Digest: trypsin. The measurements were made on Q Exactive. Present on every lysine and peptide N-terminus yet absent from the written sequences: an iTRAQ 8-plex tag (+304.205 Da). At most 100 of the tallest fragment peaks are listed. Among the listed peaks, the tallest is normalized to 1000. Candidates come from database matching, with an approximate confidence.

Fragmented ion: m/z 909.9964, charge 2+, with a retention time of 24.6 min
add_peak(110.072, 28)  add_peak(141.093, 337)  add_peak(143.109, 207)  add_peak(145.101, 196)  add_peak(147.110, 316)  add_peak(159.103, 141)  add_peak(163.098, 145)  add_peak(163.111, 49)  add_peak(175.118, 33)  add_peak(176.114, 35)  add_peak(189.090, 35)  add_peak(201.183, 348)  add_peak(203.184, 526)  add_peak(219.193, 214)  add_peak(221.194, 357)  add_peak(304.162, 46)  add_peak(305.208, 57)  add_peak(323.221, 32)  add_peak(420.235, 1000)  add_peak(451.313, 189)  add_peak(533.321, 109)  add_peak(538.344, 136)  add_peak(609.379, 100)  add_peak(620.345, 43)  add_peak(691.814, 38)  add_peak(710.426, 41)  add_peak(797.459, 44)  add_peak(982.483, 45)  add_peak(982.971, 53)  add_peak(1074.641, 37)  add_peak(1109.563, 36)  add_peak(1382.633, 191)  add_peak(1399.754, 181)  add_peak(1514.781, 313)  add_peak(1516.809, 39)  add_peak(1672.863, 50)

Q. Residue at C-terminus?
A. That is lysine (K).

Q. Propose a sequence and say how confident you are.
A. {"DLSSSDLSTASK": "99%"}

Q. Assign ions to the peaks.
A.
b1 420.235
y1 451.313
y11 1399.754
y2 538.344
b2 533.321
y3 609.379
whole tag 305.208
y5 797.459
b3 620.345
y4 710.426
b8 1109.563